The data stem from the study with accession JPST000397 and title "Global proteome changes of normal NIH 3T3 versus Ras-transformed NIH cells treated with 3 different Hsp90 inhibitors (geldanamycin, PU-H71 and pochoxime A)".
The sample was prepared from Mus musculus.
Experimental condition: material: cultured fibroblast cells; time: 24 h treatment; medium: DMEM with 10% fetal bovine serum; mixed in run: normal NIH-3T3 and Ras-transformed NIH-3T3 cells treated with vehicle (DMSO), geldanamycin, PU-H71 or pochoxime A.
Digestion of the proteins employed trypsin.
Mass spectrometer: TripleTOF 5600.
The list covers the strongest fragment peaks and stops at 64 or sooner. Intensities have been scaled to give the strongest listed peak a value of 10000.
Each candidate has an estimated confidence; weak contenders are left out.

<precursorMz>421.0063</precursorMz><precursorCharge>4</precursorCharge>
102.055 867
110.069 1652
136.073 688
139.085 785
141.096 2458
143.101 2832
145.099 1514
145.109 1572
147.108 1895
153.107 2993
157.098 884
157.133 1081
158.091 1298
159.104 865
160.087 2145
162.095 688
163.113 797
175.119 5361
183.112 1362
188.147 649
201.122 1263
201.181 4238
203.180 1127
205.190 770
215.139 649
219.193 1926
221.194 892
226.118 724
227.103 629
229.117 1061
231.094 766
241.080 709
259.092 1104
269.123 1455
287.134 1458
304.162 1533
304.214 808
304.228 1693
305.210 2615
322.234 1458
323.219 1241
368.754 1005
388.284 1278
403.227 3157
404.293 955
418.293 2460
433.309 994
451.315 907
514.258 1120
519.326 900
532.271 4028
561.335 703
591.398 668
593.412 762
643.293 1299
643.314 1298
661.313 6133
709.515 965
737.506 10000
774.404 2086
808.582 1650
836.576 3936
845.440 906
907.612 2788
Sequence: (itraq8)-K(itraq8)VALEEVER
Conf.: firm
Calculated monoisotopic mass: 1680.0031 Da
Intensity explained: 51%
Backbone bonds with an ion: 8 of 8
Protein: Plectin (Plec, Q9QXS1)
Residues whose order the peaks leave open: none
Ions assigned: {"737.506": "b1", "661.313": "y5", "175.119": "y1", "532.271": "y4", "836.576": "b2", "403.227": "y3", "907.612": "b3", "305.210": "tag ion", "774.404": "y6", "808.582": "a2", "304.162": "y2", "287.134": "y2-NH3", "158.091": "y1-NH3", "643.314": "y5-H2O", "201.122": "EV-CO internal", "514.258": "y4-H2O", "259.092": "EE internal", "229.117": "EV internal", "709.515": "a1", "845.440": "y7", "102.055": "E immonium", "231.094": "EE-CO internal", "241.080": "EE-H2O internal"}